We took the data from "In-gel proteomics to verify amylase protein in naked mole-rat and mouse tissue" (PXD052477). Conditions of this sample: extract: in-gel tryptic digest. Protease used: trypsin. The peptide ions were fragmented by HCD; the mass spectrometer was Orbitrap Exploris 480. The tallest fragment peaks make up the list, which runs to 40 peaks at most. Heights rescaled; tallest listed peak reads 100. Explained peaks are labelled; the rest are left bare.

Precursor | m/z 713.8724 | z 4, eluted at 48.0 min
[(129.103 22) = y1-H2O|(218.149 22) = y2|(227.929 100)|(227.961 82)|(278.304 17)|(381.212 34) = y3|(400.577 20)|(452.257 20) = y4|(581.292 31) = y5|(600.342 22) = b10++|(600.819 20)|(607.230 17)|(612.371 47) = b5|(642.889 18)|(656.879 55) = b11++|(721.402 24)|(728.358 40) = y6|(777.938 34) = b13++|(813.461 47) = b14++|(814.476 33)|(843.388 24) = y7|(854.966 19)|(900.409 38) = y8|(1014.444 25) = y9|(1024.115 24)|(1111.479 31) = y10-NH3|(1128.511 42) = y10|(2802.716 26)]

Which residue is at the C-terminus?
Lysine (K).

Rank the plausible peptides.
1) KQEIIKTTEQLIEAVNNGDFEAYAK [0.99]

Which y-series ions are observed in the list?
y2, y3, y4, y5, y6, y7, y8, y9 and y10.

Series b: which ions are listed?
b5, b10, b11, b13 and b14.